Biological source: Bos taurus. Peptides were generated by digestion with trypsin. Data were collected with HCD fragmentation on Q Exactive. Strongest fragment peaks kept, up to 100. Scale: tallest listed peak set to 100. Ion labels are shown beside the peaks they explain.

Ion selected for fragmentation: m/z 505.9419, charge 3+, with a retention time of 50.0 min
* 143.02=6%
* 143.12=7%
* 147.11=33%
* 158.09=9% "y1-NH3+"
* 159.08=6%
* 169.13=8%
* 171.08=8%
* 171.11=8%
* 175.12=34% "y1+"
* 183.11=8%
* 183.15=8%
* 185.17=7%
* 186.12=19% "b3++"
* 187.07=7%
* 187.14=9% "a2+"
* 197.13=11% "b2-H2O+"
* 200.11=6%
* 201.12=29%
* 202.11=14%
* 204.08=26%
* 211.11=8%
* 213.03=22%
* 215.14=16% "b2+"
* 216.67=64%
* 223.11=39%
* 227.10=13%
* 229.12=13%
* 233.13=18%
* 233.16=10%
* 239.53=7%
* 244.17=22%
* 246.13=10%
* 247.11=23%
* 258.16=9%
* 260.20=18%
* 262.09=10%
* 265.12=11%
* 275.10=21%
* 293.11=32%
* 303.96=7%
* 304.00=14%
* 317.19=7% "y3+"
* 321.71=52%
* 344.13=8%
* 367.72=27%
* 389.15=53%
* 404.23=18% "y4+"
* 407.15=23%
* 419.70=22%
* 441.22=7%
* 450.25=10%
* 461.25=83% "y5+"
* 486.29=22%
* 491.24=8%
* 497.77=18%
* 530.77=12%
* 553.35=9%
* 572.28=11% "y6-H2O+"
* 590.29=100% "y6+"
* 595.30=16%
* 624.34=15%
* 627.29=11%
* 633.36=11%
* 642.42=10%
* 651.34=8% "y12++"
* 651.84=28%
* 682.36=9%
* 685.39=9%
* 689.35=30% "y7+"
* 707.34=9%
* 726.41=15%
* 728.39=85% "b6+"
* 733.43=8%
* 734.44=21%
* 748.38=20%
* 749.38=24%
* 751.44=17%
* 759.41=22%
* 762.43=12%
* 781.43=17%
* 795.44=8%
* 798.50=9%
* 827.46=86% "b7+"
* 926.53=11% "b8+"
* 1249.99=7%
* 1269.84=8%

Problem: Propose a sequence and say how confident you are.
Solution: TIRDLEVVEGSAAR
Reliability: 0.99
Alternatives: -

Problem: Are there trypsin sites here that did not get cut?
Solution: After R3; 1 in total.

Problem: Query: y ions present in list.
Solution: y1, y3, y4, y5, y6, y7 and y12.

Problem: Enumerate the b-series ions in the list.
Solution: b2, b3, b6, b7 and b8.

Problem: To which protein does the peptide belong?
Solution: Myosin light chain kinase, smooth muscle (MYLK, Q28824), residues 1074 to 1087.